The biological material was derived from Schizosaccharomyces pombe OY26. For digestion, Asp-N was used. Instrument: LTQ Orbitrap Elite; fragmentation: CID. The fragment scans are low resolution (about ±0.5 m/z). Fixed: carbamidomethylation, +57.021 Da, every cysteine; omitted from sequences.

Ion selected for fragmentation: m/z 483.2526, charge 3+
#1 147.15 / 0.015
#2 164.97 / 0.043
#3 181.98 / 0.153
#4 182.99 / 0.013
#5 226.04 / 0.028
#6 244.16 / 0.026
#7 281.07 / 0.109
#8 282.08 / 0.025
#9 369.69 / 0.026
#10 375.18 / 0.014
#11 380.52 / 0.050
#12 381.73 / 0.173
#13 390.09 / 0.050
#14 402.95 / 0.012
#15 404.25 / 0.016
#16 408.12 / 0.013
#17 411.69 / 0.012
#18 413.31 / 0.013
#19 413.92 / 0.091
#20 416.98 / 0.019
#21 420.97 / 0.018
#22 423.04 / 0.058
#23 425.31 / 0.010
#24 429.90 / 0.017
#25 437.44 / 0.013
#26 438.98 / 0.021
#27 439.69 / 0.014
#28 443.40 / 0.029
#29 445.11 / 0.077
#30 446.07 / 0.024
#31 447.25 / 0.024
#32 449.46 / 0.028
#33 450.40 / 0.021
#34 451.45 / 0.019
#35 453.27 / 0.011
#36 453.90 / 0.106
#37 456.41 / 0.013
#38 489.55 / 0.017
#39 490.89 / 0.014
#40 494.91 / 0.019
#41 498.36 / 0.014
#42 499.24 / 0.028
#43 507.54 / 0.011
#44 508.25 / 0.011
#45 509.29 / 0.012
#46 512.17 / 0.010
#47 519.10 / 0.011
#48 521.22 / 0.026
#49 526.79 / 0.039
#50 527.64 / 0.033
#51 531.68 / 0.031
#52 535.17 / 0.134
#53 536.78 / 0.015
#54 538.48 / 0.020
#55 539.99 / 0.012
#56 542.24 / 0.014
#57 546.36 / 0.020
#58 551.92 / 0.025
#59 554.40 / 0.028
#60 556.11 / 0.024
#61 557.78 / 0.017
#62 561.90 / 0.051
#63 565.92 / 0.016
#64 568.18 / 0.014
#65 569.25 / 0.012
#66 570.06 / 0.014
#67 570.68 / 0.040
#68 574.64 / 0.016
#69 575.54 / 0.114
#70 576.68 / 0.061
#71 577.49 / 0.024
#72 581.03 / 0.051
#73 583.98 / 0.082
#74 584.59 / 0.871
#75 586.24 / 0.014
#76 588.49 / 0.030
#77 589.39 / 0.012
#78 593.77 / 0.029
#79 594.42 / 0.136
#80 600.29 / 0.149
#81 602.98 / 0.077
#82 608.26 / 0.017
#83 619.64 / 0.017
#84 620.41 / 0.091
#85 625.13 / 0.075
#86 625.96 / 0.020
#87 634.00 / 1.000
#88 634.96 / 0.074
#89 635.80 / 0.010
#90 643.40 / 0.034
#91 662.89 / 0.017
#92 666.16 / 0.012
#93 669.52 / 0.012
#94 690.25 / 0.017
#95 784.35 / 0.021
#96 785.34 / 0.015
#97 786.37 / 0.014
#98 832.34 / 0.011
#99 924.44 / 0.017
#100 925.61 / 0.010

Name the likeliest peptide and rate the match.
DKTDTEKHIVVY - 0.99

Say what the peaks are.
| m/z | ion |
|---|---|
| 181.98 | y1 |
| 226.04 | b2-H2O |
| 244.16 | b2 |
| 281.07 | y2 |
| 535.17 | b9²⁺ |
| 584.59 | b10²⁺ |
| 602.98 | y10²⁺ |
| 634.00 | b11²⁺ |

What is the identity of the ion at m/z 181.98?
m/z 181.98 is labelled y1, which refers to the last residue (Y), charge 1+.

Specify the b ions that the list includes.
b2, b9, b10 and b11.

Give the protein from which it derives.
Endoplasmic reticulum chaperone BiP (bip1, P36604), residues 217 to 228.